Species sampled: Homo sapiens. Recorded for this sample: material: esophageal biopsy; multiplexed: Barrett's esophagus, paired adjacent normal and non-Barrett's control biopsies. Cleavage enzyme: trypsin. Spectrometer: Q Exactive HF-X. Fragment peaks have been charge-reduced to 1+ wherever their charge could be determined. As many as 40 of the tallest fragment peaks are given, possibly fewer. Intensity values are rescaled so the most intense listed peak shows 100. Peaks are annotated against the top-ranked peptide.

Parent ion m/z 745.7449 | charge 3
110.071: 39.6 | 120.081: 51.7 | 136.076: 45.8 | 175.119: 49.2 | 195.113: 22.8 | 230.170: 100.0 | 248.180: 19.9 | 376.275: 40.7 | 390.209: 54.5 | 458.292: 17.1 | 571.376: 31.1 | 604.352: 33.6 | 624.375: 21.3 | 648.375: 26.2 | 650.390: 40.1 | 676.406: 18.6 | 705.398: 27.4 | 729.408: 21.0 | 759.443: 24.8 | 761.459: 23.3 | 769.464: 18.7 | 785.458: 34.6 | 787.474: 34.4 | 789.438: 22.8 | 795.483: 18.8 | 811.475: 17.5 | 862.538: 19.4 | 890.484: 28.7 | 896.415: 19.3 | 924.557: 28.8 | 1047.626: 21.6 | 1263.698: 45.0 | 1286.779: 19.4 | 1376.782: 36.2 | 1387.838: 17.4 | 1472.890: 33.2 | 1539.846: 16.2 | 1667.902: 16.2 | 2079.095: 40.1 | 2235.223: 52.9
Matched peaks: immonium F = 120.081; immonium Y = 136.076; y(1) = 175.119; whole tag = 230.170; b(7) = 1263.698; b(8) = 1376.782; b(9) = 1539.846; b(10) = 1667.902; precursor = 2235.223
Candidate: (tmt)-DK(tmt)TSPFELYQFFVR (0.90)
Elemental formula: C101[13C]8H161N21[15N]2O27
Calculated mass: 2234.2141 Da
Cleavages seen: 5 of 13
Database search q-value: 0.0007
From protein: Tyrosine--tRNA ligase, mitochondrial (YARS2, Q9Y2Z4)
Location: 295-308
Observed mass: 2234.213 Da
Residues whose order the peaks leave open: D1-E7, F11-V13